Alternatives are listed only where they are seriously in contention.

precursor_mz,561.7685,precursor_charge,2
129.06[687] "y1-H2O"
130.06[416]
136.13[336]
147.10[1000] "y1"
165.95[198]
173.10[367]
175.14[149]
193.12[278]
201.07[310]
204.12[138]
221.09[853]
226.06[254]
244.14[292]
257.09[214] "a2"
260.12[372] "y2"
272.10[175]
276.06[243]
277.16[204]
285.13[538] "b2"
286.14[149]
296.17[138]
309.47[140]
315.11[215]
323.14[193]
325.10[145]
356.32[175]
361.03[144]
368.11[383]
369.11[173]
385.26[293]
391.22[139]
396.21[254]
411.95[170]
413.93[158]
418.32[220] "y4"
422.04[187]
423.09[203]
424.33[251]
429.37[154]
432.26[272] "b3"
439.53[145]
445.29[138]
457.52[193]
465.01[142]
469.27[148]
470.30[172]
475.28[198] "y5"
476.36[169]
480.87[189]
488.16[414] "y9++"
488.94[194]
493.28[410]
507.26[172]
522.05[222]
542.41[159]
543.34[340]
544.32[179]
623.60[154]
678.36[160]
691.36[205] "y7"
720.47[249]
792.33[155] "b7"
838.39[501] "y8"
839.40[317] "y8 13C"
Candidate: M(+15.99)HFESGSALK [0.99]
Error: +4.4 ppm
Matched intensity: 31%
Organism: Rattus norvegicus
Precursor neutral mass: 1121.522 Da

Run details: Biological source: Rattus norvegicus. Conditions of this sample: strain: Sprague Dawley; material: ventral tegmental area tissue; extract: RIPA lysate, SDS-PAGE in-gel trypsin digest. Acquired on Orbitrap Fusion Lumos. MS2 resolution: low (0.5 m/z tolerance).